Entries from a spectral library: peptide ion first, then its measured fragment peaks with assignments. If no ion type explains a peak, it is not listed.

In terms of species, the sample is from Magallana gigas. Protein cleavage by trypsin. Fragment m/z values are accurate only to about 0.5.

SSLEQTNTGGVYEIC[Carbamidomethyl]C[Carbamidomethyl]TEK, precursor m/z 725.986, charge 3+
537.37:26 [y4];
545.17:18 [b5];
551.67:44 [y8 2+];
610.36:17 [b12-H2O 2+];
674.85:39 [b13-H2O 2+];
680.25:18 [y5-NH3];
697.31:100 [y5];
708.47:78 [y12 2+];
740.36:31 [b14 2+];
765.90:17 [y13 2+];
810.42:64 [y6];
816.46:17 [y14 2+];
939.36:50 [y7];
940.34:16 [y7 isotope];
951.16:18 [b17 2+];
958.41:17 [b10-NH3];
975.41:18 [b10];
1006.59:16 [b18-H2O 2+];
1056.49:14 [b11-H2O];
1074.41:28 [b11];
1075.35:18 [b11 isotope];
1102.38:28 [y8];
1103.37:23 [y8 isotope];
1366.46:14 [b13]
Estimated confidence: 99%